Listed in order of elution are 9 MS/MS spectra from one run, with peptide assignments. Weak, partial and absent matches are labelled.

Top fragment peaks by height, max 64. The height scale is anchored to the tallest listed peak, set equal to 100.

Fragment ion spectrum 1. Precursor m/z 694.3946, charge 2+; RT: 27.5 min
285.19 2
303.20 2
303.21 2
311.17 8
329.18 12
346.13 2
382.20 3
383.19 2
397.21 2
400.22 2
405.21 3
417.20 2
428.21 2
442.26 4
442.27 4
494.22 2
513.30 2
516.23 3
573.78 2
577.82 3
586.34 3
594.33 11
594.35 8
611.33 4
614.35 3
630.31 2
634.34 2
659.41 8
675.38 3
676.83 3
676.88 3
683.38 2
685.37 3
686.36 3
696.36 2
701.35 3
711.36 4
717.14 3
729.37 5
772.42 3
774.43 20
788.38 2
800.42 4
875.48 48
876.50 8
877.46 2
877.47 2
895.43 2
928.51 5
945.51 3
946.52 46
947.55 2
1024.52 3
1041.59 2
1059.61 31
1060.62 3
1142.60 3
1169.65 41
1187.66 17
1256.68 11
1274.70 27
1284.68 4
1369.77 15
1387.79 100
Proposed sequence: LSQLATDEVKGVK (99%)
Identified fragments: y3 at 303.20, b3-H2O at 311.17, b3 at 329.18, int. SQLA at 400.22, b4 at 442.26, b5 at 513.30, y11++ at 594.33, b6 at 614.35, y6 at 659.41, b7-H2O at 711.36, b7 at 729.37, y7 at 774.43, y8 at 875.48, y9-H2O at 928.51, y9 at 946.52, y10-H2O at 1041.59, y10 at 1059.61, b11 at 1142.60, y11-H2O at 1169.65, y11 at 1187.66, y12-H2O at 1256.68, y12 at 1274.70, prec at 1387.79

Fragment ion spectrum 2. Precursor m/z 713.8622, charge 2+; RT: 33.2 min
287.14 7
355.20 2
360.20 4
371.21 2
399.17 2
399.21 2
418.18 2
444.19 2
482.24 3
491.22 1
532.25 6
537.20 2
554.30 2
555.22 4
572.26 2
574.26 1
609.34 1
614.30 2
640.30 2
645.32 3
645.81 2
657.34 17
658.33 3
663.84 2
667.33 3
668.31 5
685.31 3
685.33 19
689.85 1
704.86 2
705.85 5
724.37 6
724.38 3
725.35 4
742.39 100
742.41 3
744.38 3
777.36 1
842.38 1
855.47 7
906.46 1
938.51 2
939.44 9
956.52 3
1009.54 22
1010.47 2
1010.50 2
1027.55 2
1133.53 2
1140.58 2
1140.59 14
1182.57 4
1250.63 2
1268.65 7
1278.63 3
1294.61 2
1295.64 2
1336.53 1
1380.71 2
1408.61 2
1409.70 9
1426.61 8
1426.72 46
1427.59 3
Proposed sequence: TGQMAT(-18.01)IPIGDQGR (80%); else anything else (20%)
Identified fragments: b3 at 287.14, y3 at 360.20, b4 at 418.18, y5 at 532.25, b6-NH3 at 555.22, b6 at 572.26, y6 at 645.32, a7 at 657.34, b7-H2O at 667.33, b7-NH3 at 668.31, b7 at 685.33, prec-H2O++ at 704.86, y7-H2O at 724.38, y7-NH3 at 725.35, y7 at 742.39, y8 at 855.47, y9 at 938.51, y10 at 1009.54, y11 at 1140.58, y12-H2O at 1250.63, y12 at 1268.65, prec at 1426.72

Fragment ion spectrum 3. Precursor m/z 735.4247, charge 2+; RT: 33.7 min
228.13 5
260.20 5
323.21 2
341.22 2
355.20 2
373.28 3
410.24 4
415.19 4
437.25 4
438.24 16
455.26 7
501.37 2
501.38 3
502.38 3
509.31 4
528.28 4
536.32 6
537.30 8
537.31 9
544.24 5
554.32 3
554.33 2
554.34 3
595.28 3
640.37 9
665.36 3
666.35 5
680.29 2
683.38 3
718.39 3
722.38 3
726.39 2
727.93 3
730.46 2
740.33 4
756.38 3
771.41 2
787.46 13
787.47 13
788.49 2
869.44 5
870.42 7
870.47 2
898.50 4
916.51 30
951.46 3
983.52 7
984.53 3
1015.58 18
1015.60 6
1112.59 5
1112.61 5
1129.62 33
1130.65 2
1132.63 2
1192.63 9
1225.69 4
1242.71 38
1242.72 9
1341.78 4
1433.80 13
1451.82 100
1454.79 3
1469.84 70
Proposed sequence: QVINVEGNDKILK (99%)
Identified fragments: b2 at 228.13, y2 at 260.20, b3-H2O at 323.21, b3 at 341.22, y3 at 373.28, int. GNDK at 415.19, b4-H2O at 437.25, b4-NH3 at 438.24, b4 at 455.26, y4 at 501.37, b5-H2O at 536.32, b5-NH3 at 537.30, b5 at 554.33, b6-H2O at 665.36, b6-NH3 at 666.35, b6 at 683.38, b7-H2O at 722.38, y7 at 787.47, y8-H2O at 898.50, y8 at 916.51, b9-H2O at 951.46, y9 at 1015.58, y10-NH3 at 1112.59, y10 at 1129.62, b11-H2O at 1192.63, y11-NH3 at 1225.69, y11 at 1242.71, y12 at 1341.78, prec at 1469.84

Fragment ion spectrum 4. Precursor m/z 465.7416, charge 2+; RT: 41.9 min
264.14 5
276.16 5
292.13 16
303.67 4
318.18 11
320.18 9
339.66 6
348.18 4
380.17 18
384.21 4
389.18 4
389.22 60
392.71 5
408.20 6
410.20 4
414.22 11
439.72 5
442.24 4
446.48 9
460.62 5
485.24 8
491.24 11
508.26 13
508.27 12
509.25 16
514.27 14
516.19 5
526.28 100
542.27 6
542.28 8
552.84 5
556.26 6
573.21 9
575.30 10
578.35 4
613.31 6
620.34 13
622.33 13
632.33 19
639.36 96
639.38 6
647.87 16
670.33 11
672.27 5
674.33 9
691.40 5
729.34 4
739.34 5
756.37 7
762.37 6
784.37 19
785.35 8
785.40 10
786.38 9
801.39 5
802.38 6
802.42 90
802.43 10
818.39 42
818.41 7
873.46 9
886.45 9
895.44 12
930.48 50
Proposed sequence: GAYIHAGNK (99%)
Identified fragments: a3 at 264.14, b3 at 292.13, y3 at 318.18, y6++ at 320.18, int. HAGN at 380.17, y4 at 389.22, int. YIH at 414.22, y5-NH3 at 509.25, a5 at 514.27, y5 at 526.28, b5 at 542.27, b6 at 613.31, y6-NH3 at 622.33, y6 at 639.36, b7 at 670.33, a8 at 756.37, b8 at 784.37, y7-NH3 at 785.40, y7 at 802.42, y8 at 873.46, prec at 930.48

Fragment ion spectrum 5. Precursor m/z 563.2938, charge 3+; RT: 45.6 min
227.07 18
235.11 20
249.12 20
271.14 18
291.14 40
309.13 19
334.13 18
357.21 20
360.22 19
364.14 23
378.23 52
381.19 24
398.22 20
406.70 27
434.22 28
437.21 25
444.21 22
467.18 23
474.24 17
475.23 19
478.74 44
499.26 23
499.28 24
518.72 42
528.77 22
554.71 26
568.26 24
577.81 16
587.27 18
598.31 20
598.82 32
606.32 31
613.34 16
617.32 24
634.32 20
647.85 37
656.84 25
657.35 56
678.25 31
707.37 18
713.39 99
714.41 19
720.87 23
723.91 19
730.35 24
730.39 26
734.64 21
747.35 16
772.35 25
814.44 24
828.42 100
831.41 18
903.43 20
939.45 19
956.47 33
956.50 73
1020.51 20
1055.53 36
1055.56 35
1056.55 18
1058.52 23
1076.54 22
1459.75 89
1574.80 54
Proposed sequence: LDFTGVVQN(+0.98)TITNHK (98%)
Identified fragments: int. TGVV at 357.21, y3-NH3 at 381.19, y3 at 398.22, int. VQN(+0.98)T at 444.21, y8++ at 478.74, y4 at 499.26, y10++ at 577.81, y11++ at 606.32, y12-H2O++ at 647.85, y12++ at 656.84, y6 at 713.39, y13++ at 730.39, y7 at 828.42, y8-NH3 at 939.45, y8 at 956.47, y9 at 1055.56, b10-H2O at 1058.52, b10 at 1076.54, y13 at 1459.75, y14 at 1574.80

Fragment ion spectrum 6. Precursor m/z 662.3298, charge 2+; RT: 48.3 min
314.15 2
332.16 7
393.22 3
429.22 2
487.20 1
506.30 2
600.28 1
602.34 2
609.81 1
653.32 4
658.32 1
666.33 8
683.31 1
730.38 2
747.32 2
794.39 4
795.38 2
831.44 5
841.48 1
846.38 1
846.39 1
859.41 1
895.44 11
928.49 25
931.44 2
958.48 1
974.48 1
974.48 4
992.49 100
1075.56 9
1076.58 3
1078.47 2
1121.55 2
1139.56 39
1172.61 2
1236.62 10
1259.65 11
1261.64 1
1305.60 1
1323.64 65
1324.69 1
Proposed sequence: SPFPTQC(+57.02)LM(+15.99)VK (99%)
Identified fragments: b3-H2O at 314.15, b3 at 332.16, y3 at 393.22, b4 at 429.22, int. PTQC(+57.02) at 487.20, y4 at 506.30, int. PTQC(+57.02)L at 600.28, y5-CH4SO at 602.34, y10-H2O++ at 609.81, prec-H2O++ at 653.32, b6 at 658.32, y5 at 666.33, int. PTQC(+57.02)LM(+15.99) at 747.32, y6 at 794.39, y7-CH4SO at 831.44, y7 at 895.44, y8-CH4SO at 928.49, b8 at 931.44, y8-H2O at 974.48, y8 at 992.49, y9-CH4SO at 1075.56, b9 at 1078.47, y9-H2O at 1121.55, y9 at 1139.56, y10-CH4SO at 1172.61, y10 at 1236.62, prec at 1323.64

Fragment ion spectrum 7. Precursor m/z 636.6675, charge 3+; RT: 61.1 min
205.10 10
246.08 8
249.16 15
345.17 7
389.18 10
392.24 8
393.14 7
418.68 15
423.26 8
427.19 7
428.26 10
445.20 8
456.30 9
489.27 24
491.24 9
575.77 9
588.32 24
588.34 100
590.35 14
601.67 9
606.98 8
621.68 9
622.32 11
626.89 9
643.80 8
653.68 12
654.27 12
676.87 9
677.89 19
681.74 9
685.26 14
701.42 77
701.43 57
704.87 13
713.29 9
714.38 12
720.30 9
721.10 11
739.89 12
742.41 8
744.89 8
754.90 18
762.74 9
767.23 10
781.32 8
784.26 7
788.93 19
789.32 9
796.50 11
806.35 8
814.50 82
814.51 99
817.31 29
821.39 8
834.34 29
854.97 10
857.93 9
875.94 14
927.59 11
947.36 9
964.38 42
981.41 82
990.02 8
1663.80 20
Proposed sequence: VNNNYDNFLLLVDNIK (90%)
Identified fragments: int. NYD at 393.14, y4 at 489.27, y5 at 588.34, y6 at 701.42, b6 at 720.30, y7-H2O at 796.50, a7 at 806.35, y7 at 814.50, b7-NH3 at 817.31, b7 at 834.34, y8 at 927.59, b8-NH3 at 964.38, b8 at 981.41

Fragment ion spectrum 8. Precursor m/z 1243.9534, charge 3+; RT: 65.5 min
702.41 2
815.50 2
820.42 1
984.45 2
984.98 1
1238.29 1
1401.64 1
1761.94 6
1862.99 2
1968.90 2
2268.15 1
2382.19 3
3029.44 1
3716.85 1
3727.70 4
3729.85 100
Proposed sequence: NSIVYSDRENAVNFEQ(+0.98)TPGQQFEFLIQNSLLK (45%); else NSIVYSDRENAVN(+0.98)FEQTPGQQFEFLIQNSLLK (10%); else anything else (45%)
The fragments leave the site open.
Identified fragments for the leading candidate: y6 at 702.41, y7 at 815.50, prec-NH3+++ at 1238.29, b24++ at 1401.64, y15 at 1761.94, y16 at 1862.99, b17 at 1968.90, y19 at 2268.15, y20 at 2382.19, prec at 3729.85

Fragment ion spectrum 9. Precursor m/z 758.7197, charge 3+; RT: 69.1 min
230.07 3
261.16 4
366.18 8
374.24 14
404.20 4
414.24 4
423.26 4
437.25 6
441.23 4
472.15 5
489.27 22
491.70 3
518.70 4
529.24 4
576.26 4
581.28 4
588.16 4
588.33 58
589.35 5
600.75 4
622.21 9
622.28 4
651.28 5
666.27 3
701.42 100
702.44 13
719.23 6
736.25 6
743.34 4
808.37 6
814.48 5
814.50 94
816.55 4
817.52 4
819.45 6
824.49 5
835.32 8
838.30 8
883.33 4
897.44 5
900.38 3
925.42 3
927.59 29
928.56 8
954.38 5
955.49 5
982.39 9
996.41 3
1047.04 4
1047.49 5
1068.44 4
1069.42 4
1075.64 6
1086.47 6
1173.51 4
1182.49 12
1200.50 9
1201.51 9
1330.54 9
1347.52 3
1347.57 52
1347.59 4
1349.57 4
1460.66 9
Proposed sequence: FAFVNNN(+0.98)YDNFLLLVDNIK (40%); else FAFVN(+0.98)NNYDNFLLLVDNIK (30%); else FAFVNN(+0.98)NYDNFLLLVDNIK (25%)
The fragments leave the site open.
Identified fragments for the leading candidate: b3 at 366.18, y3 at 374.24, y4 at 489.27, y5 at 588.33, y6 at 701.42, b7 at 808.37, y7 at 814.50, y8 at 927.59, b9-H2O at 1068.44, b9-NH3 at 1069.42, b9 at 1086.47, b10-H2O at 1182.49, b10 at 1200.50, b11-NH3 at 1330.54, b11 at 1347.57, b12 at 1460.66

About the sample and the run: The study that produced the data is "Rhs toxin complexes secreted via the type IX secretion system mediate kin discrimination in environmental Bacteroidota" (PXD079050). The sample material stems from Chryseobacterium nematophagum. Sample details: material: culture supernatant (secreted proteins); genotype: wild type; time: overnight culture; extract: TCA precipitation. Enzyme: trypsin. Acquired on timsTOF HT.